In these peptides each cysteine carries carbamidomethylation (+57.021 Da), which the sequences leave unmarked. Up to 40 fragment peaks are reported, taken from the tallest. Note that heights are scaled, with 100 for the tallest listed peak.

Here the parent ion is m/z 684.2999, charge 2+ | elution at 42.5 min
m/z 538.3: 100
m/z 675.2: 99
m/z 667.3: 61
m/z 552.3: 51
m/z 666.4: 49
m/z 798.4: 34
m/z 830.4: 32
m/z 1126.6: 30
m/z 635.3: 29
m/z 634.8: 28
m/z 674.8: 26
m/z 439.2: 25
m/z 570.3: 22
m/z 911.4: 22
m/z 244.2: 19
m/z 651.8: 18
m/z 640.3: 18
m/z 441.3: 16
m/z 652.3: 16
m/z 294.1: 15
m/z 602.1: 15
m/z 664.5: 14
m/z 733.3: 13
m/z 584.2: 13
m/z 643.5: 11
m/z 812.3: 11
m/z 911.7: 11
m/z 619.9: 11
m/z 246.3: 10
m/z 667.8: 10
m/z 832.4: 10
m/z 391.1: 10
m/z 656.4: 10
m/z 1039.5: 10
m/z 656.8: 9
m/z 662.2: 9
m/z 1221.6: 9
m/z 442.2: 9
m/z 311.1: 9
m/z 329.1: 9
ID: EAGAQLMEPM[Oxidation]M[Oxidation]K - 99%
Calculated mass: 1366.5931 Da; Mass error: -5.7 ppm; Bond coverage: 9 of 11; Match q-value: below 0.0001; Protein: Elongation factor G, mitochondrial (AB1Y20_018952, A0AB34JSS2); Protein's organism: Prymnesium parvum; Observed mass: 1366.585 Da; Residues whose order the peaks leave open: G3-A4, M11-K12
Assigned peaks:
538.3,y_4
675.2,precursor-H2O 2+
667.3,y_5
552.3,b_6-H2O
798.4,y_6
830.4,b_8
439.2,b_5-H2O
570.3,b_6
911.4,y_7
441.3,y_3
294.1,y_2
584.2,y_10 2+
812.3,b_8-H2O
619.9,y_11 2+
1039.5,y_8
1221.6,b_11 or y_11-NH3
311.1,b_4-H2O
329.1,b_4

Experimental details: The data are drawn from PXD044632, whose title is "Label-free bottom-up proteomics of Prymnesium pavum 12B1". This sample is of Prymnesium parvum origin. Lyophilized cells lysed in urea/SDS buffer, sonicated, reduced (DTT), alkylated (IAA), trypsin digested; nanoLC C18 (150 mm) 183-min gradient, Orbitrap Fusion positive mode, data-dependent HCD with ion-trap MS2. Digestion was done with trypsin. Acquisition details: instrument Orbitrap Fusion, fragmentation CID. Fragment tolerance: 0.5 m/z.